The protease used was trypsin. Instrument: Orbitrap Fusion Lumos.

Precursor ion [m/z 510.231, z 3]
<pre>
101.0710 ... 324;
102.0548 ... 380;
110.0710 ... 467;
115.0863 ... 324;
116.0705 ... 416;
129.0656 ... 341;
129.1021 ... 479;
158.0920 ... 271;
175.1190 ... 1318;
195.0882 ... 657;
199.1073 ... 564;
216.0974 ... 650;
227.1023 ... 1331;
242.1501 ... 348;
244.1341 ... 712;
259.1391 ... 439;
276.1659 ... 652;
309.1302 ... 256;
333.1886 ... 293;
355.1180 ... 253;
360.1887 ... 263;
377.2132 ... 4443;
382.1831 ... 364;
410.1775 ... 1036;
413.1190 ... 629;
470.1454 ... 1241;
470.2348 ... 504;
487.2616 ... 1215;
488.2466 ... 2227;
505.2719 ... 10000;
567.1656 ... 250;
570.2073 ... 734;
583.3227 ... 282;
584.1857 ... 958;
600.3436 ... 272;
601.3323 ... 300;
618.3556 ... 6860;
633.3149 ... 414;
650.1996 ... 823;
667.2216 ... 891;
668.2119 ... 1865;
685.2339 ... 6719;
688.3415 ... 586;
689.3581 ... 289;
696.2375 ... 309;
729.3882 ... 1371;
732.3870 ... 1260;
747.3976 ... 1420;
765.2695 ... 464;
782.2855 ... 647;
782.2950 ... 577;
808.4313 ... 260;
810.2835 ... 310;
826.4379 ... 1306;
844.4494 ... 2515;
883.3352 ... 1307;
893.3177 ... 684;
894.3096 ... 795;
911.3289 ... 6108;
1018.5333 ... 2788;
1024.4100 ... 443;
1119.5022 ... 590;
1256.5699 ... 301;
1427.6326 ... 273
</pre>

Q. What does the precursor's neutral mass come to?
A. 1527.671 Da, found by subtracting 1.00728 from the m/z and multiplying the difference by 3.

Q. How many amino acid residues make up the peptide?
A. It has 13 residues.

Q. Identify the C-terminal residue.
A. Arginine, R.

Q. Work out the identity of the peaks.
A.
y1 175.12
y2 276.17
y3 377.21
y4 505.27
y5 618.36
y6 747.40
y7 844.45
y9 1119.50
y10 1256.57
y12 1427.63
b2 216.10
b4 410.18
b5 570.21
b6 685.23
b7 782.29
b8 911.33
b9 1024.41
y1-NH3 158.09
y2-NH3 259.14
y3-NH3 360.19
y4-H2O 487.26
y4-NH3 488.25
y4-H2O^2 244.13
y5-H2O 600.34
y5-NH3 601.33
y6-H2O 729.39
y7-H2O 826.44
b6-H2O 667.22
b6-NH3 668.21
b8-H2O 893.32
b8-NH3 894.31
a4 382.18
a8 883.34
internal GH 195.09
internal PE-CO 199.11
internal PE 227.10
internal IQ 242.15
internal NGH 309.13
internal GHC(+57.02) 355.12
internal GHC(+57.02)D 470.15
immonium Q 101.07
immonium E 102.05
immonium H 110.07

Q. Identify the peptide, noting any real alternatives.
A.
* TNGHC(+57.02)DPEIQTTR (99%)

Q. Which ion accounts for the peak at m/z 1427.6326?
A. The m/z 1427.6326 peak is y12, meaning the last 12 residues (NGHCDPEIQTTR), charge 1+.

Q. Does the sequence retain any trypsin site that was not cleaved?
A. No missed cleavages.

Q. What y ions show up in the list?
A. y1, y2, y3, y4, y5, y6, y7, y9, y10 and y12.